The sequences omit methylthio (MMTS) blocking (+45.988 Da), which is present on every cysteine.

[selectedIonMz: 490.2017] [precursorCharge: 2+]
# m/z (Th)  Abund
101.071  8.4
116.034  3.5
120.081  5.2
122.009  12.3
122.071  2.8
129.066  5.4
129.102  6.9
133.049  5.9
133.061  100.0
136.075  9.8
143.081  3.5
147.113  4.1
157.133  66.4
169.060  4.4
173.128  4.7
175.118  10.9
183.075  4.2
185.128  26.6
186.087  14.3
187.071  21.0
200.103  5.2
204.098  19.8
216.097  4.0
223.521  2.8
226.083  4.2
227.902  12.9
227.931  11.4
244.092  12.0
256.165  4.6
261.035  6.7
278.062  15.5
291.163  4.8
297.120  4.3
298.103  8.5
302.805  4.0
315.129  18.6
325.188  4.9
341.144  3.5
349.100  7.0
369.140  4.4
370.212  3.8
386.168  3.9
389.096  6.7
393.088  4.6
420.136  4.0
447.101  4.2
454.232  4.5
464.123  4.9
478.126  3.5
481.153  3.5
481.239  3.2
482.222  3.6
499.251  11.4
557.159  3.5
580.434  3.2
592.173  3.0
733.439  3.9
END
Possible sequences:
1. AIANECQAN (almost certain)
Molecular formula: C37H62N12O15S2
Calculated mass: 978.3899 Da
Mass error: -1.1 ppm
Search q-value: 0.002
Source protein: Transitional endoplasmic reticulum ATPase (VCP, P55072)
Measured neutral mass: 978.389 Da
Termini: one end was not made by the enzyme
Peak annotations: Q immonium = 101.07; y1-17 = 116.03; y1 = 133.06; a2 = 157.13; b2 = 185.13; y2-18 = 186.09; y2-17 = 187.07; internal QA = 200.10; y2 = 204.10; internal NE-28 = 216.10; internal NE-18 = 226.08; internal NE = 244.09; b3 = 256.17; internal CQ = 278.06; y3-17 = 315.13; internal CQA = 349.10; b4 = 370.21; internal NEC = 393.09; y4-17 = 464.12; y4 = 481.15; b5-18 = 481.24; b5-17 = 482.22; b5 = 499.25

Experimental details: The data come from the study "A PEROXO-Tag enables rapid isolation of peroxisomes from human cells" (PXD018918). Sample: Homo sapiens. For digestion, trypsin was used. Instrument used: Q Exactive HF-X.